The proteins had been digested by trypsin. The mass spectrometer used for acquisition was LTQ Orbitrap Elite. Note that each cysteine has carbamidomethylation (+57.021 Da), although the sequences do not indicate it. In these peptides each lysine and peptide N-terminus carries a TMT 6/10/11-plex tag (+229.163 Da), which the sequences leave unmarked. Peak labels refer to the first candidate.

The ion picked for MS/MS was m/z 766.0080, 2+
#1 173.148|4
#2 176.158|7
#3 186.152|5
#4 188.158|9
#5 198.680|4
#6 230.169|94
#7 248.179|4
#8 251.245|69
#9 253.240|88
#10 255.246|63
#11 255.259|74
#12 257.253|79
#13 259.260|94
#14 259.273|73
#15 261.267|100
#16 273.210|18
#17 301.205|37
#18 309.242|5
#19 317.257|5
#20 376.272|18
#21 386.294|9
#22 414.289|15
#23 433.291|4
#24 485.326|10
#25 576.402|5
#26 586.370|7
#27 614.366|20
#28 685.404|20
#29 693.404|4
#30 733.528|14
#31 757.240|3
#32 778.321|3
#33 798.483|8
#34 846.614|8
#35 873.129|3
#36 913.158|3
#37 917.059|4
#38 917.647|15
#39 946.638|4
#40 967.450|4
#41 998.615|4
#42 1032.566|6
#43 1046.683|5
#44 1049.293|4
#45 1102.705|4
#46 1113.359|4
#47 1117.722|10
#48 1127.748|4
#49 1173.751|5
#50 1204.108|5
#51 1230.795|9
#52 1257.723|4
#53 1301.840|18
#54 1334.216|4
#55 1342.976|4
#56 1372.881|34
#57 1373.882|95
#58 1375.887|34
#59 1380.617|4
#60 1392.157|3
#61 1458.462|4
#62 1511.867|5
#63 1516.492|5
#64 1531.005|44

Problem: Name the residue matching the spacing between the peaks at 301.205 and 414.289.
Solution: Difference 113.084, in line with leucine or isoleucine (L/I) (residue mass 113.084).

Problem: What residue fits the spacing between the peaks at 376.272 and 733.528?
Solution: The match is lysine (K) with a TMT 6/10/11-plex tag: gap 357.256, residue mass 357.258.

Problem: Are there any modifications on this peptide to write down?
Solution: No, nothing to report.

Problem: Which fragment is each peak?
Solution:
376.272  y1+
733.528  y2+
846.614  y3+
917.647  y4+
1046.683  y5+
1117.722  y6+
1230.795  y7+
301.205  b1+
414.289  b2+
485.326  b3+
614.366  b4+
685.404  b5+
798.483  b6+
273.210  a1+
386.294  a2+
586.370  a4+
1531.005  precursor+
230.169  tag ion

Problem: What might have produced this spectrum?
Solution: ALAEALKK
Est. probability: 90%
Not ruled out: AIAEALKK (10%)
Mass alone cannot separate the I and L versions.

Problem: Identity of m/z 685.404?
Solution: The signal at m/z 685.404 corresponds to b5+, namely the first 5 residues (ALAEA), charge 1+.

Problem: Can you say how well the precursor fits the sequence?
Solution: Error -6.5 ppm vs. calculated m/z 766.0130.